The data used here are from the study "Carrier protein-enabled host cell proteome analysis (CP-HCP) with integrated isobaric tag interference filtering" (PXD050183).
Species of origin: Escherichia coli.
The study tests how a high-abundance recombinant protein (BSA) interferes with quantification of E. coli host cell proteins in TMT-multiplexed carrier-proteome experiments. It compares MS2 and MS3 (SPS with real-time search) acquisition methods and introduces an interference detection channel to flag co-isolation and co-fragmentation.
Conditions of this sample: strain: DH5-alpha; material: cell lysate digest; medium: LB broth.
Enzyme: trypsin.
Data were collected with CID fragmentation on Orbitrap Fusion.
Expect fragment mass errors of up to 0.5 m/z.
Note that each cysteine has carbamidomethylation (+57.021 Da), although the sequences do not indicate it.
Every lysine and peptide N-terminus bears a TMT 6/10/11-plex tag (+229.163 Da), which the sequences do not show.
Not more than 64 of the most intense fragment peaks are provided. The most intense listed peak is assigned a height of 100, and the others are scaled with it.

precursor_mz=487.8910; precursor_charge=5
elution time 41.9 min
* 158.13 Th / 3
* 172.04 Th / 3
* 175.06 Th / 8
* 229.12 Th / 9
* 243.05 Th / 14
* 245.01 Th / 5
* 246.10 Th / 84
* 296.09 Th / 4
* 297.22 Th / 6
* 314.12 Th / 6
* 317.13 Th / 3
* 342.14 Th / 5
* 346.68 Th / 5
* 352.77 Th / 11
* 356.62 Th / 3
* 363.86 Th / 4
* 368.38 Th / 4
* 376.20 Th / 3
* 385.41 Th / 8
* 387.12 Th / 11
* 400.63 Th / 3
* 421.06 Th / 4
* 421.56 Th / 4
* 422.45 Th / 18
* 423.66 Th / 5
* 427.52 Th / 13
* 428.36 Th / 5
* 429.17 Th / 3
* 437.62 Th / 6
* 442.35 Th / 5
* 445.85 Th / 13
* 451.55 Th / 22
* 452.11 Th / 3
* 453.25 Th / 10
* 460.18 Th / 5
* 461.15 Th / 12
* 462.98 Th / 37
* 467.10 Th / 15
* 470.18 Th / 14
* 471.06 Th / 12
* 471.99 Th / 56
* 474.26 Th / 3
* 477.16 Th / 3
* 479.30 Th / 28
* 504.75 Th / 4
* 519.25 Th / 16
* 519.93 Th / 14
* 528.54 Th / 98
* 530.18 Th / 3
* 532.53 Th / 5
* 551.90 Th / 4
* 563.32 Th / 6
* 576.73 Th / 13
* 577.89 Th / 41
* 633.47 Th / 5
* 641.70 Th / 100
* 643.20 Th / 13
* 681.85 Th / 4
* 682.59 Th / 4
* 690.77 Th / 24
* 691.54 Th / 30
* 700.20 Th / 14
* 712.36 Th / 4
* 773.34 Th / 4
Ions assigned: y1 175.06, b6++ 427.52, b7++ 462.98, y10+++ 467.10, y6++ 471.99, y12+++ or y7++ 528.54, b3 530.18, b9++ 576.73, y8++ 577.89, b10++ 641.70, b11++ or y10-H2O++ 690.77, y10++ 700.20
Proposed sequence: RGSLPIALDEVITDGHKR
How sure: 99%
Modifications: only the fixed ones
Molecular formula: C101[13C]8H185N29[15N]2O31
Calculated mass: 2434.4062 Da
Backbone bonds with an ion: 8 of 17
Precursor neutral mass: 2434.419 Da